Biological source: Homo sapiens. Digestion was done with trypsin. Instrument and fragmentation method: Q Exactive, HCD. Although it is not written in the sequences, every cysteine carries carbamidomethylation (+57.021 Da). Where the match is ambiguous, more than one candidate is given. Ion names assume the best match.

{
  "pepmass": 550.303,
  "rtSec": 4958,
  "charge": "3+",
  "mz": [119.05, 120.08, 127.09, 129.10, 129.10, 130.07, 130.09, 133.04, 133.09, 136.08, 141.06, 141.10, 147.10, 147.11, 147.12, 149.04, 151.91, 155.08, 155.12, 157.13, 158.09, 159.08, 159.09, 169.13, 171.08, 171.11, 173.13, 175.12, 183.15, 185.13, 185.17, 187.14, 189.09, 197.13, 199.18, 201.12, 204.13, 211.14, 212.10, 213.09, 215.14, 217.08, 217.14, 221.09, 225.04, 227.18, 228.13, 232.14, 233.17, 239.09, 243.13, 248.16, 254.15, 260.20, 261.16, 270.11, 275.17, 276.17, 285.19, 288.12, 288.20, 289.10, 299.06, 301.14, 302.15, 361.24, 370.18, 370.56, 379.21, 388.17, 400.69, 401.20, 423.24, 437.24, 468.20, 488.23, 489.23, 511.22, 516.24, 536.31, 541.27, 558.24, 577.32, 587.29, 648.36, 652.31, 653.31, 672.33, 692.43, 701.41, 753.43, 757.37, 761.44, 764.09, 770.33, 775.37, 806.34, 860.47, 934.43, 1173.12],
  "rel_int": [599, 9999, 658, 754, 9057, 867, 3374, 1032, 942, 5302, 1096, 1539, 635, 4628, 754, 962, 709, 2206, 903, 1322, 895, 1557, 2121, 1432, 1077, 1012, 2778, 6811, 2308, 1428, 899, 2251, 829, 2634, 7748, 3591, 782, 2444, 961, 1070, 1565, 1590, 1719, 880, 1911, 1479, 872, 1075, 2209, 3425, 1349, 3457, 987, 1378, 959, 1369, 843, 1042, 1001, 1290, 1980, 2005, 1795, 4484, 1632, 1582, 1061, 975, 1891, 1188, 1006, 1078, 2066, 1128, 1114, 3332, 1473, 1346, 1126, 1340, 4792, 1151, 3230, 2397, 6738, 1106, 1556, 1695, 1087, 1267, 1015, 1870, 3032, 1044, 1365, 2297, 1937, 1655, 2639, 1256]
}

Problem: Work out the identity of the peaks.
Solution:
147.11	y1 +K
248.16	y2 +T
361.24	y3 +L
577.32	y5 +SE
648.36	y6 +A
761.44	y7 +L
488.23	b5
587.29	b6 +V
775.37	b8 +TS
129.10	y1-18
130.09	y1-17
120.08	b3-18^2
757.37	b8-18
270.11	internal-ASE-18
288.12	internal-ASE
289.10	internal-AGC
401.20	internal-LASE
133.04	Imm-C(cam)

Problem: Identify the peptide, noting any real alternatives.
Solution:
  KAGCAVTSLLASELTK - confident